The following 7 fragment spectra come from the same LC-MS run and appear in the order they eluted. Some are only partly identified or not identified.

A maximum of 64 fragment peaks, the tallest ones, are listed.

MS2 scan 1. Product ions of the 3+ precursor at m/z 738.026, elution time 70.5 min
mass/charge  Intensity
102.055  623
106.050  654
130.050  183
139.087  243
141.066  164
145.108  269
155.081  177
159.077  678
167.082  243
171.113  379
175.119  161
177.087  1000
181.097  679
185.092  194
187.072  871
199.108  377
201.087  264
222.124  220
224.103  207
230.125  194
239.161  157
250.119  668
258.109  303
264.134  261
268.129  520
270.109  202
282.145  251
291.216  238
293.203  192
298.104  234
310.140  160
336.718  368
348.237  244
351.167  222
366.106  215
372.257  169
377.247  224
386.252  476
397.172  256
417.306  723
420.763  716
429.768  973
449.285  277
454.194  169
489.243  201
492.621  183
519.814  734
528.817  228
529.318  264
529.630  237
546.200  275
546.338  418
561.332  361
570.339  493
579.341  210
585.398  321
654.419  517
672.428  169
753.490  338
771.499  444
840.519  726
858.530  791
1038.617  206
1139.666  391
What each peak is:
* 106.050 = y1
* 177.087 = y2
* 417.306 = b1
* 585.398 = b3
* 293.203 = b3++
* 672.428 = b4
* 336.718 = b4++
* 771.499 = b5
* 386.252 = b5++
* 858.530 = b6
* 429.768 = b6++
* 528.817 = b8++
* 159.077 = y2-H2O
* 654.419 = b4-H2O
* 753.490 = b5-H2O
* 377.247 = b5-H2O++
* 840.519 = b6-H2O
* 420.763 = b6-H2O++
* 1038.617 = b8-H2O
* 519.814 = b8-H2O++
* 1139.666 = b9-H3PO4
* 570.339 = b9-H3PO4++
* 167.082 = int SP-H2O
* 171.113 = int PT-CO
* 181.097 = int PT-H2O
* 185.092 = int SP
* 187.072 = int EG
* 199.108 = int PT
* 201.087 = int EA
* 258.109 = int GEA
* 102.055 = immonium E
* 145.108 = tag ion
* 529.318 = b8++ iso1
Best match: [iTRAQ4plex]-K[iTRAQ4plex]PASVSPTT[Phospho]PTSPTEGEAS
Assignment confidence: about even
Other possibilities: [iTRAQ4plex]-K[iTRAQ4plex]PASVSPT[Phospho]TPTSPTEGEAS (less likely); [iTRAQ4plex]-K[iTRAQ4plex]PASVSPTTPTS[Phospho]PTEGEAS (less likely)

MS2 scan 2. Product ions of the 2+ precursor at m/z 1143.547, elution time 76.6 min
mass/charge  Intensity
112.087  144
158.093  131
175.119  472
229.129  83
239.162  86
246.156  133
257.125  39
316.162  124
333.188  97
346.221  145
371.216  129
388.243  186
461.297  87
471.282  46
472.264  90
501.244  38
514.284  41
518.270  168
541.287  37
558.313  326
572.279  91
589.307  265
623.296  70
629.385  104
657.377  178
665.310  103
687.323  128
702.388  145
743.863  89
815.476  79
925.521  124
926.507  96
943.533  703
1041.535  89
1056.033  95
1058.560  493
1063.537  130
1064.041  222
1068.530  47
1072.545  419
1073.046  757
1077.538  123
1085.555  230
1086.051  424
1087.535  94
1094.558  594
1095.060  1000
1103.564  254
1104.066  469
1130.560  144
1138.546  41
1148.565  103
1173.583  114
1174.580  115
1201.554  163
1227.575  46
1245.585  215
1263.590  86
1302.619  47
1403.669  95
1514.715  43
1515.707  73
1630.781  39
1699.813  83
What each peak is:
* 175.119 = y1
* 246.156 = y2
* 333.188 = y3
* 518.270 = y5
* 589.307 = y6
* 702.388 = y7
* 815.476 = y8
* 943.533 = y9
* 472.264 = y9++
* 1058.560 = y10
* 1173.583 = y11
* 1302.619 = y12
* 1403.669 = y13
* 388.243 = b2
* 158.093 = y1-NH3
* 229.129 = y2-NH3
* 316.162 = y3-NH3
* 501.244 = y5-NH3
* 572.279 = y6-NH3
* 925.521 = y9-H2O
* 926.507 = y9-NH3
* 1041.535 = y10-NH3
* 1514.715 = y14-NH3
* 1699.813 = y16-H3PO4
* 371.216 = b2-NH3
* 471.282 = b3-H2O
* 558.313 = b4-H3PO4
* 657.377 = b5-H3PO4
* 1130.560 = b9-H3PO4
* 1245.585 = b10-H3PO4
* 623.296 = b10-H3PO4++
* 687.323 = b11-H3PO4++
* 743.863 = b12-H3PO4++
* 461.297 = a3
* 1094.558 = p-H3PO4++
* 257.125 = int AGQ
* 112.087 = immonium R-NH3
* 1095.060 = p-H3PO4++ iso1
* 1174.580 = y11 iso1
* 1515.707 = y14-NH3 iso1
Best match: [iTRAQ4plex]-SRTS[Phospho]VQTEDDQLIAGQSAR
Assignment confidence: about even
Other possibilities: [iTRAQ4plex]-SRT[Phospho]SVQTEDDQLIAGQSAR (less likely)

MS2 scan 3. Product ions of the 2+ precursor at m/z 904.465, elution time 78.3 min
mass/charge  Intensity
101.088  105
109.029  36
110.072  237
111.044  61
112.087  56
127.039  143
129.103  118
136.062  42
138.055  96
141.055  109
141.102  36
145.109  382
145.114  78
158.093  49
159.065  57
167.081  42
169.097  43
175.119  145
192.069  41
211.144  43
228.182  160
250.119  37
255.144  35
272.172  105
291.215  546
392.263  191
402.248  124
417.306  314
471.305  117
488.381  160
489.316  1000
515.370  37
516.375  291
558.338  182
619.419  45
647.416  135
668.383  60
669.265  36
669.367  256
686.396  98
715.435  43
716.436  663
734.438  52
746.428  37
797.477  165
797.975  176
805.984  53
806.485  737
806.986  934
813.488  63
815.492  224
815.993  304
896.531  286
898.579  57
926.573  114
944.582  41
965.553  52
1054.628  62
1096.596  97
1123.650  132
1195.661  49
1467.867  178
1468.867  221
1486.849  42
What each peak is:
* 291.215 = y1
* 392.263 = y2
* 489.316 = y3
* 417.306 = b1
* 516.375 = b2
* 647.416 = b3
* 471.305 = y3-H2O
* 558.338 = y4-H3PO4
* 686.396 = y5-H3PO4
* 896.531 = y7-H3PO4
* 716.436 = b4-H3PO4
* 813.488 = b5-H3PO4
* 926.573 = b6-H3PO4
* 1054.628 = b7-H3PO4
* 488.381 = a2
* 619.419 = a3
* 211.144 = int PL
* 145.109 = tag ion
Best match: [iTRAQ4plex]-K[iTRAQ4plex]VMS[Phospho]PLQS[Phospho]PTK[iTRAQ4plex]
Assignment confidence: almost certain
Monoisotopic mass: 1806.9081 Da

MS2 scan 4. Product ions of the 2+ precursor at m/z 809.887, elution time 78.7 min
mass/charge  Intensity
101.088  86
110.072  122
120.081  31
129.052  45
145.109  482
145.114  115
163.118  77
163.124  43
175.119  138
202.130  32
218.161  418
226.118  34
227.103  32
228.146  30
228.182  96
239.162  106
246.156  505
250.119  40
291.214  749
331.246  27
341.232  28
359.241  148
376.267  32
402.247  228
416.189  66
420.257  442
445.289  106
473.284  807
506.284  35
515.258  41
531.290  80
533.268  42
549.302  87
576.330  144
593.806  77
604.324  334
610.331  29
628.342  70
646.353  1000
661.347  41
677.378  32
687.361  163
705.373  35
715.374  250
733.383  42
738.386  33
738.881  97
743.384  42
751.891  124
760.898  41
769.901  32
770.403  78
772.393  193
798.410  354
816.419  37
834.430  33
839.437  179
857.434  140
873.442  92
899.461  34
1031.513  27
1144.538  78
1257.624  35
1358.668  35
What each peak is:
* 291.214 = y1
* 420.257 = y2
* 549.302 = y3
* 646.353 = y4
* 246.156 = b1
* 359.241 = b2
* 473.284 = b3
* 604.324 = b4
* 705.373 = b5
* 402.247 = y2-H2O
* 531.290 = y3-H2O
* 628.342 = y4-H2O
* 715.374 = y5-H3PO4
* 816.419 = y6-H3PO4
* 341.232 = b2-H2O
* 687.361 = b5-H2O
* 218.161 = a1
* 331.246 = a2
* 445.289 = a3
* 576.330 = a4
* 677.378 = a5
* 760.898 = p-H3PO4++
* 227.103 = int PE
* 145.109 = tag ion
Best match: [iTRAQ4plex]-TLNMTTS[Phospho]PEEK[iTRAQ4plex]
Assignment confidence: about even
Other possibilities: [iTRAQ4plex]-TLNMT[Phospho]TSPEEK[iTRAQ4plex] (less likely); [iTRAQ4plex]-TLNMTT[Phospho]SPEEK[iTRAQ4plex] (less likely)

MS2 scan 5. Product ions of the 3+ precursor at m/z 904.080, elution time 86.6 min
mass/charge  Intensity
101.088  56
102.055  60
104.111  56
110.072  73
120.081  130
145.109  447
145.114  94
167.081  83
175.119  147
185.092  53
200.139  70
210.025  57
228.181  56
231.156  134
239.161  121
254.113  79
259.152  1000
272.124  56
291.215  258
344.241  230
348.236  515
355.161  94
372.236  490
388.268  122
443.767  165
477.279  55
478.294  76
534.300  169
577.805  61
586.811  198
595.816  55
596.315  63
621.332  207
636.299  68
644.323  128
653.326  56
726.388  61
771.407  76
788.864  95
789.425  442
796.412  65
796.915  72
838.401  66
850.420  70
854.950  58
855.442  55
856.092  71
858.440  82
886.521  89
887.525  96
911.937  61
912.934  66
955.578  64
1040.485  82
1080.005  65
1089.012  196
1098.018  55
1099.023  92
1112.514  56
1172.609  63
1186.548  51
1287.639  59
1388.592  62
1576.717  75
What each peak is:
* 291.215 = y1
* 348.236 = y2
* 477.279 = y3
* 534.300 = y4
* 621.332 = y5
* 789.425 = y7
* 1112.514 = y9
* 259.152 = b1
* 372.236 = b2
* 771.407 = y7-H2O
* 858.440 = y8-H3PO4
* 1172.609 = y11-H3PO4
* 586.811 = y11-H3PO4++
* 1287.639 = y12-H3PO4
* 644.323 = y12-H3PO4++
* 1576.717 = y15-H3PO4
* 788.864 = y15-H3PO4++
* 838.401 = y16-H3PO4++
* 911.937 = y17-H3PO4++
* 726.388 = b6-CH4SO
* 231.156 = a1
* 344.241 = a2
* 167.081 = int PS-H2O
* 185.092 = int PS
* 254.113 = int PSS-H2O
* 272.124 = int PSS
* 102.055 = immonium E
* 120.081 = immonium F
* 145.109 = tag ion
Best match: [iTRAQ4plex]-NLPSSM[Oxidation]FVSSDDASRS[Phospho]PASGEGK[iTRAQ4plex]
Assignment confidence: highly likely
Monoisotopic mass: 2709.2197 Da
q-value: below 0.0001

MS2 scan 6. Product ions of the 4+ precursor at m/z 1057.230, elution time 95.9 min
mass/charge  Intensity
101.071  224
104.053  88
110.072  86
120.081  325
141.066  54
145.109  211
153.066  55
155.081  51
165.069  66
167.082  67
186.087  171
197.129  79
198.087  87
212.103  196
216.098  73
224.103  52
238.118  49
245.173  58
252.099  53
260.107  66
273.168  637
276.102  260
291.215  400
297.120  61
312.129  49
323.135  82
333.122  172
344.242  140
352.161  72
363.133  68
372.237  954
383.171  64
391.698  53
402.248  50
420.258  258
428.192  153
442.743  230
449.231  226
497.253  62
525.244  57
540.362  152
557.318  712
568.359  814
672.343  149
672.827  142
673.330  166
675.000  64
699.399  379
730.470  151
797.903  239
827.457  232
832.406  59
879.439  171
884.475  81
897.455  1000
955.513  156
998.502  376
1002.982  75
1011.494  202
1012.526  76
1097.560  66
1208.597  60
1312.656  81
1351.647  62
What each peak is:
* 291.215 = y1
* 420.258 = y2
* 557.318 = y3
* 672.343 = y4
* 897.455 = y6
* 449.231 = y6++
* 998.502 = y7
* 1097.560 = y8
* 1312.656 = y10
* 797.903 = y13++
* 273.168 = b1
* 372.237 = b2
* 568.359 = b4
* 699.399 = b5
* 827.457 = b6
* 884.475 = b7
* 955.513 = b8
* 1012.526 = b9
* 402.248 = y2-H2O
* 391.698 = y5-H2O++
* 879.439 = y6-H2O
* 1208.597 = y9-NH3
* 832.406 = y14-H3PO4++
* 1011.494 = y18-H3PO4++
* 245.173 = a1
* 344.242 = a2
* 540.362 = a4
* 155.081 = int PG
* 186.087 = int QG
* 197.129 = int VP
* 198.087 = int SQ-H2O
* 212.103 = int PGG
* 216.098 = int SQ
* 260.107 = int MQ
* 276.102 = int M[Oxidation]Q
* 333.122 = int GM[Oxidation]Q
* 363.133 = int SM[Oxidation]Q
* 101.071 = immonium Q
* 104.053 = immonium M
* 110.072 = immonium H
* 120.081 = immonium F
* 145.109 = tag ion
Best match: [iTRAQ4plex]-QVPVMQGAGM[Oxidation]QGASM[Oxidation]QGGSQPGGFS[Phospho]PGQSQVTPQDHEK[iTRAQ4plex]
Assignment confidence: highly likely
Monoisotopic mass: 4224.8908 Da

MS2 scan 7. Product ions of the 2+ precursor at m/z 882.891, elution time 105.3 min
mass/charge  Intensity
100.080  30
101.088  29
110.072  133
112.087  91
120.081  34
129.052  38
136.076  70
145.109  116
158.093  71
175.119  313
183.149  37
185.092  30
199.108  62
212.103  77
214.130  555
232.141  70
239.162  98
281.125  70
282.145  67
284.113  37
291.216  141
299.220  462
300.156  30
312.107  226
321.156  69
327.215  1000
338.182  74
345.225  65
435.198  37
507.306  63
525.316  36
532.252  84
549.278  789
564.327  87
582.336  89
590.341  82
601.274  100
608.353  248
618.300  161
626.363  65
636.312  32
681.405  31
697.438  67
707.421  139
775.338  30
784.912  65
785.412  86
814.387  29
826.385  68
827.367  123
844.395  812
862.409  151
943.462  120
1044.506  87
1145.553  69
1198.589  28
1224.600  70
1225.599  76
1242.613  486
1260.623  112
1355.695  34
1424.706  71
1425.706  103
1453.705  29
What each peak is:
* 175.119 = y1
* 338.182 = y2
* 549.278 = y4
* 312.107 = b1
* 158.093 = y1-NH3
* 321.156 = y2-NH3
* 435.198 = y3-NH3
* 532.252 = y4-NH3
* 618.300 = y5-H3PO4
* 844.395 = y7-H3PO4
* 943.462 = y8-H3PO4
* 1044.506 = y9-H3PO4
* 1145.553 = y10-H3PO4
* 1242.613 = y11-H3PO4
* 1355.695 = y12-H3PO4
* 327.215 = b2-H3PO4
* 525.316 = b4-H3PO4
* 626.363 = b5-H3PO4
* 284.113 = a1
* 199.108 = int PT
* 212.103 = int PN
* 282.145 = int PTT-H2O
* 300.156 = int PTT
* 112.087 = immonium R-NH3
* 136.076 = immonium Y
* 145.109 = tag ion
Best match: [iTRAQ4plex]-S[Phospho]LPTTVPES[Phospho]PNYR
Assignment confidence: almost certain
Monoisotopic mass: 1763.7654 Da

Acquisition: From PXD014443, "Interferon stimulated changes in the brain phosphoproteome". The sample is from Mus musculus. Sample conditions: material: primary astrocytes; extract: singly phosphorylated peptides; fraction: 2. The peptides result from digestion with trypsin. Recorded on Q Exactive.